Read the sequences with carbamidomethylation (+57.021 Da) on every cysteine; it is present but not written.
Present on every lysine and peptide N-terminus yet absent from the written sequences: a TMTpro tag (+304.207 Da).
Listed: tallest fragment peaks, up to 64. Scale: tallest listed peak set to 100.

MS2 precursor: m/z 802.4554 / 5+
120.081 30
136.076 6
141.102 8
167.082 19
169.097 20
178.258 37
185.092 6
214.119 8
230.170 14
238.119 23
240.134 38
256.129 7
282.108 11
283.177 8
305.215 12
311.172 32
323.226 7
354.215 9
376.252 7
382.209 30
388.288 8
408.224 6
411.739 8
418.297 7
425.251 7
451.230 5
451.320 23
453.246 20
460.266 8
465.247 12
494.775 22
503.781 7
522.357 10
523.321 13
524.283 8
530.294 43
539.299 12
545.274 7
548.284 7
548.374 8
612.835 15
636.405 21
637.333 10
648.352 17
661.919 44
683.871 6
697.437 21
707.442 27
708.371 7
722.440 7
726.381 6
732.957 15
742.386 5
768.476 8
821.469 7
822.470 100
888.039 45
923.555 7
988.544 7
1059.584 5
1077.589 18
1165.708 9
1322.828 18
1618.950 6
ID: AFLADPSAFAAAAPAAAATTAAPAAAAAPAKAEAK (good, 90%)
PTMs: only the fixed ones
Chemical formula: C163[13C]21H294N40[15N]6O52
Matched intensity: 65%
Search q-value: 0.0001
From protein: Large ribosomal subunit protein uL10 (Rplp0, P14869)
Observed mass: 4007.241 Da
Peaks accounted for: [(120.08, "imm F"), (141.10, "internal AP-CO"), (167.08, "internal PS-H2O"), (169.10, "internal AP"), (185.09, "internal PS"), (214.12, "internal AAA"), (238.12, "internal PSA-H2O"), (240.13, "internal AAP"), (256.13, "internal PSA"), (305.22, "tag ion"), (311.17, "internal AAAP"), (376.25, "b1"), (382.21, "internal PAAAA"), (451.32, "y1"), (453.25, "internal PAAAAA"), (522.36, "y2"), (523.32, "b2"), (545.27, "internal PSAFAA"), (636.41, "b3"), (661.92, "y7++"), (697.44, "y8++"), (707.44, "b4"), (722.44, "y4"), (732.96, "y9++"), (768.48, "y10++"), (822.47, "b5"), (888.04, "y13++"), (923.56, "y14++"), (988.54, "b7-H2O"), (1059.58, "b8-H2O"), (1077.59, "b8"), (1322.83, "y7")]

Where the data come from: The sample originates from Mus musculus. Sample details: material: heart. Digestion: trypsin. How were the spectra acquired? On Orbitrap Fusion Lumos, using HCD.